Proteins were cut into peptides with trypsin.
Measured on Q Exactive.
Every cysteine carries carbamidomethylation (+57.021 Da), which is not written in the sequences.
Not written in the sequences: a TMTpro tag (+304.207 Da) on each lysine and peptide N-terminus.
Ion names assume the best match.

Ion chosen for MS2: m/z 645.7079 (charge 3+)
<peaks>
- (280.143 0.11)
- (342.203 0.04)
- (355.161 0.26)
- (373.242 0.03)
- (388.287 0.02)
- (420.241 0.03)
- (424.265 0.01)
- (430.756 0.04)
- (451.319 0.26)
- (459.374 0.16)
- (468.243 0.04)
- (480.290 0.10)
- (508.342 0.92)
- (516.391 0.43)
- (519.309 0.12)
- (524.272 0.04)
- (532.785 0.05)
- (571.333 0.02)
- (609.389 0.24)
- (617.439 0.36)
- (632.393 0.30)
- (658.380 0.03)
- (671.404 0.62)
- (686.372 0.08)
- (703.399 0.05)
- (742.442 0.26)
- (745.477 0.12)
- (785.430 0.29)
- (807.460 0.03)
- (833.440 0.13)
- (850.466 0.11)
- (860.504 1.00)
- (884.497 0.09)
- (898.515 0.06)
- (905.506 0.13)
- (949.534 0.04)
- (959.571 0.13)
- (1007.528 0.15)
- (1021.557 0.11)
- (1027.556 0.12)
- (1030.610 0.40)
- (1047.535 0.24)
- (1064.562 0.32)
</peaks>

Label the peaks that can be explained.
451.319 y1 +K, 508.342 y2 +G, 671.404 y3 +Y, 742.442 y4 +A, 905.506 y5 +Y, 420.241 b1 +D, 519.309 b2 +V, 632.393 b3 +L, 745.477 b4 +L, 860.504 b5 +D, 959.571 b6 +V, 1030.610 b7 +A, 342.203 int. LLD

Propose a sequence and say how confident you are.
DVLLDVAYAYGK
Confidence in the match: 99%

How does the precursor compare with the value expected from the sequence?
The error is +0.4 ppm, given a calculated m/z of 645.7076.

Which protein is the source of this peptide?
FAST kinase domain-containing protein 4 (TBRG4, Q969Z0), residues 293 to 304.

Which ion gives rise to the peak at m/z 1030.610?
m/z: 1030.610 | Ion: b7 | Description: the first 7 residues (DVLLDVA), charge 1+

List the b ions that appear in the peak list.
b1, b2, b3, b4, b5, b6 and b7.